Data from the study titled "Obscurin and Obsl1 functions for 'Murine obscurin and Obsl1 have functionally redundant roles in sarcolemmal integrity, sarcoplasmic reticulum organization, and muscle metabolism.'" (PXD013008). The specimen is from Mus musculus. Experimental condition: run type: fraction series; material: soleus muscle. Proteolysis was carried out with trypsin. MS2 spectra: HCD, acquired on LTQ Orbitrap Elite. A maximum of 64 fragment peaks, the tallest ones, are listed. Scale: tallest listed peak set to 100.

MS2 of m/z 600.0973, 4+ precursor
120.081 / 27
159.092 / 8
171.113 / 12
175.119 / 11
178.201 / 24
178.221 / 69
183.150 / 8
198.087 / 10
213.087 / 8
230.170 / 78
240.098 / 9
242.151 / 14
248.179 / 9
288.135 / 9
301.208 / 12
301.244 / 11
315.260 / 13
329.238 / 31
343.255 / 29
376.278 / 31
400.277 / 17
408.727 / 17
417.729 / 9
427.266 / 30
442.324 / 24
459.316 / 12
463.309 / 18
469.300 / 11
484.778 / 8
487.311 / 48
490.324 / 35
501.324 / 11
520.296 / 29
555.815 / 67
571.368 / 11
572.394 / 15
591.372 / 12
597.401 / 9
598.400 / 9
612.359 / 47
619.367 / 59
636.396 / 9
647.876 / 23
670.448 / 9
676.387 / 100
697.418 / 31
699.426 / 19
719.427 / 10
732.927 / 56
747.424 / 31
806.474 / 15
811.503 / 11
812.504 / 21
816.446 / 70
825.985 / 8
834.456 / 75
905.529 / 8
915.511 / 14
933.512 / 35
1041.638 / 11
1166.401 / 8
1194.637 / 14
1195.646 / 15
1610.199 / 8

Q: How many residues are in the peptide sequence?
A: It has 18 residues.

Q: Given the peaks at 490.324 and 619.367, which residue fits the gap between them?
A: It works out to 129.043, which fits glutamate (E) (residue mass 129.043).

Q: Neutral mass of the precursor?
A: 2396.360 Da, calculated as (m/z − 1.00728) × 4.

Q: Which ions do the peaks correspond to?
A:
m/z 120.081: immonium F
m/z 171.113: internal LG
m/z 230.170: cleaved tag
m/z 242.151: internal LGA
m/z 315.260: a_1
m/z 343.255: b_1
m/z 376.278: y_1
m/z 427.266: y_5++
m/z 463.309: y_2
m/z 484.778: y_6++
m/z 490.324: b_2
m/z 520.296: y_7++
m/z 555.815: y_8++
m/z 591.372: a_3
m/z 612.359: y_9++
m/z 619.367: b_3
m/z 647.876: y_10++
m/z 676.387: y_11++
m/z 697.418: y_4
m/z 719.427: a_4
m/z 732.927: y_12++
m/z 747.424: b_4
m/z 816.446: b_5-H2O
m/z 825.985: y_14++
m/z 834.456: b_5
m/z 915.511: b_6-H2O

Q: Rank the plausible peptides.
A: (tmt)-IFEQSVLGALAADRPHSK(tmt), near certain